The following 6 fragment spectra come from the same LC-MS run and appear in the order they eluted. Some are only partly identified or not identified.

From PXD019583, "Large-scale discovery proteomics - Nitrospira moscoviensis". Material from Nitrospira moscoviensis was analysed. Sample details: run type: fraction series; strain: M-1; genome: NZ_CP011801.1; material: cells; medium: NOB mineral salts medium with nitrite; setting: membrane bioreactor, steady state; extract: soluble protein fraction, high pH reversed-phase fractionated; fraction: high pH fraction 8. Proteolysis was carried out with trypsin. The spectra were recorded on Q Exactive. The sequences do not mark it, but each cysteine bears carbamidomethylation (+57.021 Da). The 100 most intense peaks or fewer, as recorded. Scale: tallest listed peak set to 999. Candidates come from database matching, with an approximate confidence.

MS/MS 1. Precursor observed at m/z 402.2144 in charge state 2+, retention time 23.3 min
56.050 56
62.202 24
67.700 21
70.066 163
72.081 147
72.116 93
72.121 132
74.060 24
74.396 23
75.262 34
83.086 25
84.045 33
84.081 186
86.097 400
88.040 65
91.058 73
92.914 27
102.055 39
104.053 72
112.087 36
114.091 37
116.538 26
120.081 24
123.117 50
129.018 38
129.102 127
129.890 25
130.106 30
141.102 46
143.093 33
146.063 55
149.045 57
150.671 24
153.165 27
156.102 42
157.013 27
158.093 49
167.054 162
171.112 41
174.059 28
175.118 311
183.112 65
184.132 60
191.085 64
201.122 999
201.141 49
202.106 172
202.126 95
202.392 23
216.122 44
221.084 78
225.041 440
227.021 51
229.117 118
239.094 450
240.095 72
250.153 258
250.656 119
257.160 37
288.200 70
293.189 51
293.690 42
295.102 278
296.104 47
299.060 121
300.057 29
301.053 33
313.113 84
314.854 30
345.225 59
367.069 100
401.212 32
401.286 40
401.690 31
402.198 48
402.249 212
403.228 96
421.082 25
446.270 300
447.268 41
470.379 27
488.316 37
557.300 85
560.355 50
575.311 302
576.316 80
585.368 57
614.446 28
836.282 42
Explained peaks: 72.081: imm V | 74.060: imm T | 84.045: imm E-H2O | 86.097: imm L/I | 88.040: a1 | 102.055: imm E | 112.087: imm R-NH3 | 158.093: y1-NH3 | 175.118: y1 | 201.122: a2 | 202.126: a2 isotope | 229.117: b2 | 257.160: y2-NH3 | 345.225: y3 | 446.270: y4 | 557.300: y5-H2O | 575.311: y5 | 576.316: y5 isotope
Peptide: DLETAVR (60%); else anything else (40%)

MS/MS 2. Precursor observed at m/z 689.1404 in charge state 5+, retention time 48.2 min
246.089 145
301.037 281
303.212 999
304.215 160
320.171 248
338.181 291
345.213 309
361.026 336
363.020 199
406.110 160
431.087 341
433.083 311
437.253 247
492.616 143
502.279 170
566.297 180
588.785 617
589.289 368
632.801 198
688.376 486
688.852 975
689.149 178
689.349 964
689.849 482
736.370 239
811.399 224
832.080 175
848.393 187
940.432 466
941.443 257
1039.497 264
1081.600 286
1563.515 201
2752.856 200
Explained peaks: none made
Peptide: no peptide assigned

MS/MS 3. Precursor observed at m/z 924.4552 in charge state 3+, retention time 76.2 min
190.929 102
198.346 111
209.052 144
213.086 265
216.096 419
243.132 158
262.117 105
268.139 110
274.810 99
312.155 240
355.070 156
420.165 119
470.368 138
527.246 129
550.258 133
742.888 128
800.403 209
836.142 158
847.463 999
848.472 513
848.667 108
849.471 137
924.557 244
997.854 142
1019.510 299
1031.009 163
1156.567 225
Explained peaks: none made
Peptide: no reliable match

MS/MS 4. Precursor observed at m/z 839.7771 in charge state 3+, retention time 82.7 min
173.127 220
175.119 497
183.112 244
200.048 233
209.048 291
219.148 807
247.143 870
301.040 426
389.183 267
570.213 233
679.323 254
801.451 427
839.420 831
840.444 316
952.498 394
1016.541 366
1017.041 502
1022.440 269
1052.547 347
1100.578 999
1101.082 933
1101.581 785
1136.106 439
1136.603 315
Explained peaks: 175.119: y1 | 219.148: a2 | 247.143: b2 | 801.451: y8 | 952.498: y18++ | 1016.541: y20++ | 1017.041: y20++ isotope | 1100.578: y22++ | 1101.082: y22++ isotope | 1101.581: y22++ 2nd isotope | 1136.106: y23++ | 1136.603: y23++ isotope
Peptide: FVAPAGAMLRPNVSAYAAGVLASQR (90%)
Theoretical neutral mass: 2516.3322 Da | Cleavages seen: 6 of 24

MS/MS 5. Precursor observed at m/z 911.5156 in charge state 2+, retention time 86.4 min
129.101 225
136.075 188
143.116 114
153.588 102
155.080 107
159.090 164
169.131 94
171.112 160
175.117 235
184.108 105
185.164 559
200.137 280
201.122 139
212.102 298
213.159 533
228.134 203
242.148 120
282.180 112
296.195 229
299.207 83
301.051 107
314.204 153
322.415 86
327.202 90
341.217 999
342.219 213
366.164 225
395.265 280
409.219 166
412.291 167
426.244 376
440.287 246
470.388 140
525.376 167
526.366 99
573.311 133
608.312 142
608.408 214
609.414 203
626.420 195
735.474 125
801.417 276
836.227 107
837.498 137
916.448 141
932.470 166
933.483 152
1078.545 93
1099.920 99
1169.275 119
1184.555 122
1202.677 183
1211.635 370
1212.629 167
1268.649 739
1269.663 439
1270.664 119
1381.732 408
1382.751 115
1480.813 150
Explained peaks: none made
Peptide: not identified

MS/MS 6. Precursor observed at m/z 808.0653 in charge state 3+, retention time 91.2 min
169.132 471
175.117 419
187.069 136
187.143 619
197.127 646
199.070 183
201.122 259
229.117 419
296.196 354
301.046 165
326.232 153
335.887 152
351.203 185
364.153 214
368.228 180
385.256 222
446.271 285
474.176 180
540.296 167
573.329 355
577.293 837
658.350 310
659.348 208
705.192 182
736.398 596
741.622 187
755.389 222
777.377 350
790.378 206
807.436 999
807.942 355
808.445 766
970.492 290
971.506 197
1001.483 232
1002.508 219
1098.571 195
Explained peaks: none made
Peptide: not identified